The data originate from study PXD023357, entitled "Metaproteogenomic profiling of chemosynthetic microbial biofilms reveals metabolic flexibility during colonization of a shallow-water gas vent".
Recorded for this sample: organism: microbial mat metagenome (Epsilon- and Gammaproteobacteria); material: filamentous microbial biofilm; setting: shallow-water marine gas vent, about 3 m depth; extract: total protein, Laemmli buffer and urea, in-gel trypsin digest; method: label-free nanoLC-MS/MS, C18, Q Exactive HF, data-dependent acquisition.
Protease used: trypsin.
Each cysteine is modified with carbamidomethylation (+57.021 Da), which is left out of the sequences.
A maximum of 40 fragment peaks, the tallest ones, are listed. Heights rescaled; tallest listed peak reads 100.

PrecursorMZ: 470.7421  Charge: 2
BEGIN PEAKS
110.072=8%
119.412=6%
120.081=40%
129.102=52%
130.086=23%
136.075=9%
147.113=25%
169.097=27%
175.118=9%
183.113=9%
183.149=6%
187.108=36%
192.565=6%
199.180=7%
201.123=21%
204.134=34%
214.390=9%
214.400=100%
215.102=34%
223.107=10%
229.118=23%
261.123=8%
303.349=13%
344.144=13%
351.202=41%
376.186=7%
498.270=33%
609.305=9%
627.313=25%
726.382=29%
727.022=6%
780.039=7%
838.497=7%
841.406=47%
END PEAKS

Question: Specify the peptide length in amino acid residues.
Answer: Its length is 8 residues.

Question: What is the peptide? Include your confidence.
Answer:
  VDVEFFGK, confident

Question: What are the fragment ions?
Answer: y1-H2O = 129.102, y7 = 841.406, y3 = 351.202, imm. F = 120.081, a2 = 187.108, y2 = 204.134, b2 = 215.102, y4 = 498.270, y6 = 726.382, y1 = 147.113, y5 = 627.313, y1-NH3 = 130.086, VE internal = 229.118, VE-CO internal = 201.123, DVE internal = 344.144, y5-H2O = 609.305, VEF internal = 376.186

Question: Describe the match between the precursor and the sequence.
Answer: We calculate m/z 470.7424, so the error is -0.6 ppm.

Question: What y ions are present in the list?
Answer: y1, y2, y3, y4, y5, y6 and y7.

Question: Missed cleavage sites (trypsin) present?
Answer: Missed cleavages: none.